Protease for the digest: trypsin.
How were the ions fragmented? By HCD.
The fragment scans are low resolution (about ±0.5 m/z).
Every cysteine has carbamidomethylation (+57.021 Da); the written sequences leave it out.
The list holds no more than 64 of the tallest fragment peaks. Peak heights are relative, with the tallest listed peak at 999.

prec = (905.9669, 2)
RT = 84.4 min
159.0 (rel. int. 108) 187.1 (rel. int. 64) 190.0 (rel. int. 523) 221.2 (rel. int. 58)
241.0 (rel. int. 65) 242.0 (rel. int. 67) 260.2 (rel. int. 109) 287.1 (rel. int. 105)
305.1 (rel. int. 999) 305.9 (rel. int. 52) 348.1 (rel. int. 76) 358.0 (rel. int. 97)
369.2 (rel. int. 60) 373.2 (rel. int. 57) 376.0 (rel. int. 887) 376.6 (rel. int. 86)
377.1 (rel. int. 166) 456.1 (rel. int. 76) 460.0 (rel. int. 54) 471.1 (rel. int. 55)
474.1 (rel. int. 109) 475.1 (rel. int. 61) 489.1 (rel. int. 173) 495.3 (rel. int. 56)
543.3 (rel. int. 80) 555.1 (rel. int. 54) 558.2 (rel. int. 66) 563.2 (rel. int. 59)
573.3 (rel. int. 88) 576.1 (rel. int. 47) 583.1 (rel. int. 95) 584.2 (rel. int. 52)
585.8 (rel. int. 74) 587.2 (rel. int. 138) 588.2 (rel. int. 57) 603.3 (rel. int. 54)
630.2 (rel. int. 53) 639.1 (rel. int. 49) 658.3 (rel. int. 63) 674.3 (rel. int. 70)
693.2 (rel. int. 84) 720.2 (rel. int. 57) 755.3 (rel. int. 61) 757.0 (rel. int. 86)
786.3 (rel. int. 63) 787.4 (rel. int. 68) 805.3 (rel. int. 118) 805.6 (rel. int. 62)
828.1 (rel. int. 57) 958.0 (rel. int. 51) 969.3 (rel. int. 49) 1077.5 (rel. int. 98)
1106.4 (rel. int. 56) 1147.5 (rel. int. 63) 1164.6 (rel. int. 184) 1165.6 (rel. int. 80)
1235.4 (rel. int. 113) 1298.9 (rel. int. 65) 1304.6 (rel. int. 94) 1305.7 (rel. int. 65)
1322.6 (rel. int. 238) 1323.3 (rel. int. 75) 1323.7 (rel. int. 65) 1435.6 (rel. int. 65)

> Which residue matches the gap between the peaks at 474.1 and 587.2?
The residue mass of leucine or isoleucine (L/I) is 113.1, which matches the gap of 113.1.

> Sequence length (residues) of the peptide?
The peptide is 17 residues long.

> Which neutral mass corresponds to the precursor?
Mass (neutral) 1809.919 Da, computed as (m/z − 1.00728) × 2.

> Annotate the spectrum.
260.2 is y2 +LK | 373.2 is y3 +L | 474.1 is y4 +T | 587.2 is y5 +L | 658.3 is y6 +A | 805.3 is y7 +F | 1077.5 is y10 +NGT | 1164.6 is y11 +S | 583.1 is y11(2+) | 1235.4 is y12 +A | 1322.6 is y13 +S | 1435.6 is y14 +L | 376.0 is b3 +MDE | 489.1 is b4 +L | 576.1 is b5 +S | 242.0 is y2-H2O | 456.1 is y4-H2O | 787.4 is y7-H2O | 1147.5 is y11-NH3 | 1304.6 is y13-H2O | 358.0 is b3-H2O | 471.1 is b4-H2O | 558.2 is b5-H2O | 348.1 is a3 | 588.2 is y5 iso1 | 1165.6 is y11 iso1

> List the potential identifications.
MDELSASNGTFALTLLK
Probability: 99%

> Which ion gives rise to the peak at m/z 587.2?
That's y5 at m/z 587.2, in other words the last 5 residues (LTLLK), charge 1+.

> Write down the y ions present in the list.
y2, y3, y4, y5, y6, y7, y10, y11, y12, y13 and y14.